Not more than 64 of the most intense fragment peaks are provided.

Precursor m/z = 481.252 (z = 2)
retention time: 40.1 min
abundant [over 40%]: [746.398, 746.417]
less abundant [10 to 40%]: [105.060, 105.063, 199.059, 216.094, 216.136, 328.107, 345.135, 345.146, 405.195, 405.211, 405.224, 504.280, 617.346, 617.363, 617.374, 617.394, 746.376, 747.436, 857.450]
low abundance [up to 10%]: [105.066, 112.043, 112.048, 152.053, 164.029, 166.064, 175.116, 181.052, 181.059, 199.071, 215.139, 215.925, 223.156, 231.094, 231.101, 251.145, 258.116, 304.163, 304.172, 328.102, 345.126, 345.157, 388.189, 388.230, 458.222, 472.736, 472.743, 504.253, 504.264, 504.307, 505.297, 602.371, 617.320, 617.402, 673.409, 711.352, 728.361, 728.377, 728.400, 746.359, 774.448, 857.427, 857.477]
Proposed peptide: SQELVTER (firm, 99%)
Elemental formula: C39H68N12O16
Monoisotopic mass: 960.4876 Da
Backbone bonds with an ion: 6 of 7
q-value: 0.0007
Species: Chlamydomonas reinhardtii
Interpreted peaks:
m/z 175.116: y1
m/z 199.071: b2-NH3
m/z 216.094: b2
m/z 304.163: y2
m/z 328.107: b3-NH3
m/z 345.135: b3
m/z 388.189: y3-NH3
m/z 405.211: y3
m/z 458.222: b4
m/z 472.736: parent-NH3^2
m/z 504.280: y4
m/z 617.363: y5
m/z 728.400: y6-H2O
m/z 746.398: y6
m/z 857.427: y7-NH3

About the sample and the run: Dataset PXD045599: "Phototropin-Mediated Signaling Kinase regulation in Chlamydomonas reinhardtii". Taxon: Chlamydomonas reinhardtii. Enzyme used for proteolysis: trypsin. The instrument in this experiment was TripleTOF 5600.